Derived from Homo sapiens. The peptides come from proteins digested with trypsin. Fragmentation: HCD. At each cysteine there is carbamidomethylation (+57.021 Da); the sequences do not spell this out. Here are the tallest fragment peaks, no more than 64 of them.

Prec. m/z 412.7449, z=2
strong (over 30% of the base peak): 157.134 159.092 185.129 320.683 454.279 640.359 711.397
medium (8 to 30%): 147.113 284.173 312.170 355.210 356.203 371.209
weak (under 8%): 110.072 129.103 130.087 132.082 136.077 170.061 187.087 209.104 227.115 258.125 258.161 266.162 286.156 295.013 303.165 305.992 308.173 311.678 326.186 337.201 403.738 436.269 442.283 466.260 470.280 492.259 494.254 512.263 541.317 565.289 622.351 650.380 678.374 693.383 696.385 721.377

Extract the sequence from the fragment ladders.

For the precursor at m/z 412.7449 in charge state 2+, the neutral mass is 823.475 Da.

Starting from water plus a proton (19.018), the y series reads from the C-terminus:
y1 147.113: +128.095 = K
y2 284.173: +137.060 = H
y3 355.210: +71.037 = A
y4 454.279: +99.069 = V
y5 640.359: +186.080 = W
y6 711.397: +71.038 = A
From the final y ion to the whole peptide (MH+): 113.09 = L/I

b series, reading in from the N-terminus, initial value a proton (1.007):
b2 185.129: +184.122 = tentatively A + L/I, order unknown
b3 371.209: +186.080 = W
b4 470.280: +99.071 = V
b5 541.317: +71.037 = A
b6 678.374: +137.057 = H
MH+ minus water minus the last b ion: 128.10 = K

For the matched peptide, LAWVAHK, the calculated mass is 823.470 Da. Telling L from I takes more than these masses.

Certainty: 99%
Peak labels:
mz,ion
110.07,immonium H
129.10,y1-H2O
130.09,y1-NH3
147.11,y1
157.13,a2
159.09,immonium W
185.13,b2
209.10,internal AH
258.13,internal AW
258.16,internal WV-CO
266.16,y2-H2O
284.17,y2
286.16,internal WV
308.17,internal VAH
312.17,y5-NH3++
320.68,y5++
337.20,y3-H2O
355.21,y3
356.20,y6++
371.21,b3
403.74,precursor-H2O++
436.27,y4-H2O
442.28,a4
454.28,y4
470.28,b4
494.25,internal WVAH
541.32,b5
640.36,y5
650.38,a6
678.37,b6
711.40,y6